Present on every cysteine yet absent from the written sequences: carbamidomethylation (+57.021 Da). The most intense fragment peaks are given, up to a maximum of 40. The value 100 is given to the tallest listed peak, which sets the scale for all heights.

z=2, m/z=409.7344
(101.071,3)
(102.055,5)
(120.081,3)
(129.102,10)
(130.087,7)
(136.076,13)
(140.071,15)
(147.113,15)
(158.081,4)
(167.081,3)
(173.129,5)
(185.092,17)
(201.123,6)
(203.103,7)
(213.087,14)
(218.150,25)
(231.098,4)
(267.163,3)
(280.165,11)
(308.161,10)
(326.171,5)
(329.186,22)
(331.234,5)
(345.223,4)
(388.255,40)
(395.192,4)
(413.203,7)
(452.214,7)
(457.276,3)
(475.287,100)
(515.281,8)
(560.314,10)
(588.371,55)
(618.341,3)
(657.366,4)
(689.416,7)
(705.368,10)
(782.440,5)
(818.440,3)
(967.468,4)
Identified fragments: y1 147.11; y2 218.15; y3 331.23; y4 388.26; y5 475.29; y6 588.37; y7 689.42; b2 231.10; y1-H2O 129.10; y1-NH3 130.09; y2-NH3 201.12; y5-H2O 457.28; b2-H2O 213.09; b3-H2O 326.17; b4-H2O 413.20; a1 102.06; a2 203.10
Proposed peptide: ETLSGLAK
Conf.: high, 99%
Competing matches: n/a
Theoretical neutral mass: 817.4545 Da; Error: -0.3 ppm; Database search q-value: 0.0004; From protein: Peroxisomal biogenesis factor 19 (PEX19, P40855); Precursor neutral mass: 817.454 Da; Order not shown by the fragments: none

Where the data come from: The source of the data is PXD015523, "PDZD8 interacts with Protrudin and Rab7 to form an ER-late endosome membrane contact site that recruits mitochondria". organism=Homo sapiens. The sample: strain: HCT116; material: cells; treatment: DSP crosslinking; extract: immunoprecipitation, on-bead tryptic digest. Digestion protease: trypsin. The instrument used was Q Exactive Plus. Charge deconvolution was applied to those fragments whose charge was readable.